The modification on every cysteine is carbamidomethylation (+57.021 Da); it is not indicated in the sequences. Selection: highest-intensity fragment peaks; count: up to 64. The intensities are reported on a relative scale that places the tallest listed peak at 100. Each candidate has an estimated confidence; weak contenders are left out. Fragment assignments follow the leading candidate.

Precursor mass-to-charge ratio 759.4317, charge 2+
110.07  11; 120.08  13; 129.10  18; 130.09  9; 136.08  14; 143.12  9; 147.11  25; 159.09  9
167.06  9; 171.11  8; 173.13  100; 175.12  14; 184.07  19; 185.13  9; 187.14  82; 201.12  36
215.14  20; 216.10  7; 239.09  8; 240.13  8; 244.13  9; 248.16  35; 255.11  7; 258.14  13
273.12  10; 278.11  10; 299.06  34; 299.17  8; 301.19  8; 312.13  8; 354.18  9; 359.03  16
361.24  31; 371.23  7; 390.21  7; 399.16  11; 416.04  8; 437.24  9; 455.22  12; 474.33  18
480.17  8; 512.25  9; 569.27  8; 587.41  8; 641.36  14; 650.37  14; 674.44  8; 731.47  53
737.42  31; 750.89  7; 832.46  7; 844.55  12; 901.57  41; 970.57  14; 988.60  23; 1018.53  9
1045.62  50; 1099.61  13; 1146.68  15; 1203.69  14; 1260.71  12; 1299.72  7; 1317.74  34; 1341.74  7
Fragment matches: 147.11 [y1], 248.16 [y2], 361.24 [y3], 474.33 [y4], 587.41 [y5], 674.44 [y6], 731.47 [y7], 844.55 [y8], 901.57 [y9], 988.60 [y10], 1045.62 [y11], 1146.68 [y12], 1203.69 [y13], 1260.71 [y14], 1317.74 [y15], 201.12 [b2], 258.14 [b3], 129.10 [y1-H2O], 130.09 [y1-NH3], 1299.72 [y15-H2O], 650.37 [y15-H2O²⁺], 240.13 [b3-H2O], 354.18 [b5-H2O], 455.22 [b6-H2O], 512.25 [b7-H2O], 173.13 [a2], 143.12 [internal LG-CO], 171.11 [internal LG], 187.14 [internal LT-CO], 215.14 [internal LT], 216.10 [internal GGT], 273.12 [internal GGGT], 371.23 [internal LGSL]
Ranking: {"SLGGGTGSGLGSLLLTK": "secure"}
PTMs: none; Molecular formula: C65H116N18O23; Monoisotopic mass: 1516.8461 Da; Mass error: +1.8 ppm; Cleavages seen: 15 of 16; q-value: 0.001; Taxon: Phaffia rhodozyma; Observed mass: 1516.849 Da; Termini: one end was not made by the enzyme; Order not shown by the fragments: S1-L2

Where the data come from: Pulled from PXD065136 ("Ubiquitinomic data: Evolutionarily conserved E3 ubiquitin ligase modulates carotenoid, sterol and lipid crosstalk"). The sample was prepared from Phaffia rhodozyma. Sample conditions: strain: CBS 6938; genotype: wild type; material: cells; time: 12 h culture; extract: K-ε-GG ubiquitin remnant peptide enrichment. Cleavage enzyme: trypsin. Which instrument and fragmentation? Q Exactive HF-X and HCD.